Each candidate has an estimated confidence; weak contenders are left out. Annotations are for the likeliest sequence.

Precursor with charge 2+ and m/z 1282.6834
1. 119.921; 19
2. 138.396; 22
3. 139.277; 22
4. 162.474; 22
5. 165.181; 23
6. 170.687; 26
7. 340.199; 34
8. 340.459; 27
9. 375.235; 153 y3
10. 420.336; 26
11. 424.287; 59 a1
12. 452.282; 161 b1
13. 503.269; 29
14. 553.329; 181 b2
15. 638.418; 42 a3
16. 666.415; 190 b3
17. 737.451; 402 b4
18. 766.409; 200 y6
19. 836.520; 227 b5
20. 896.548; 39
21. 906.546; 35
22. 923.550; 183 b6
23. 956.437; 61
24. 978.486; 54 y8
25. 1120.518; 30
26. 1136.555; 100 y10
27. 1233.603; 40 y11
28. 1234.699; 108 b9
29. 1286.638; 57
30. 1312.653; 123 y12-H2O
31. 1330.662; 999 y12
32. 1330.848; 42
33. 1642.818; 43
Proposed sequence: (tmtpro)-FTLAVSPVDPPGTPDYIDVTR, 0.99
Molecular formula: C111[13C]7H183N25[15N]2O36 | Calculated monoisotopic mass: 2563.3495 Da | Error: +1.1 ppm | Backbone bonds with an ion: 12 of 20 | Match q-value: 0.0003 | Source protein: Titin (Ttn, A2ASS6) | Residues: 29637-29657 | Organism: Mus musculus | Order not shown by the fragments: P7-D9, G12-T13, P14-D15, Y16-D18, V19-R21

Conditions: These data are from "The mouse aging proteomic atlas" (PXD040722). Sampled organism(s): Mus musculus. Sample conditions: strain: C57BL/6J; genotype: wild type; mixed in run: ages 6, 15, 24 and 30 months. Digestion protease: trypsin. Measured on Orbitrap Fusion Lumos.